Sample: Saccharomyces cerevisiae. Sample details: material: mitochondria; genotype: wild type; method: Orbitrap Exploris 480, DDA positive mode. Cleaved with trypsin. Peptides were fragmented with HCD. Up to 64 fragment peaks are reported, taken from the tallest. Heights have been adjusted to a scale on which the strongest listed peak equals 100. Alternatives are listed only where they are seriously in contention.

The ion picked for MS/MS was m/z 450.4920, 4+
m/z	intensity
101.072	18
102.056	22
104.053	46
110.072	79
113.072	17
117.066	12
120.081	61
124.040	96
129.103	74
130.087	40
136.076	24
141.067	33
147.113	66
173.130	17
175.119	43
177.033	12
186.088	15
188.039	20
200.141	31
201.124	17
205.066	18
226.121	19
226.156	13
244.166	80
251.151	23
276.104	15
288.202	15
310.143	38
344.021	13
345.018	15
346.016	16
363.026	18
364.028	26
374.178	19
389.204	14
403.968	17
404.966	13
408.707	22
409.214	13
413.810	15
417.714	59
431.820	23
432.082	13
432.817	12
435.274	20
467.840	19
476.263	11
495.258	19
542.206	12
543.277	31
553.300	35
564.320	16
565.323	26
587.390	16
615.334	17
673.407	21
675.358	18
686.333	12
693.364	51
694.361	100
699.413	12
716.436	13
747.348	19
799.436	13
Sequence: NLHHLVPQLHDSNFK 90%
Calculated mass: 1797.9275 Da | Precursor mass error: +6.4 ppm | Intensity explained: 28% | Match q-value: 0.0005 | Taxon: Saccharomyces cerevisiae | Observed mass: 1797.939 Da | Order taken from the database: N1-L5, P7-L9, H10-D11, S12-F14
Assignments:
  147.11 y1
  495.26 y4
  747.35 y6
  374.18 y6²⁺
  543.28 y9²⁺
  615.33 b5
  129.10 y1-H2O
  130.09 y1-NH3
  200.14 a2
  476.26 int PQLH
  101.07 immonium Q
  110.07 immonium H
  120.08 immonium F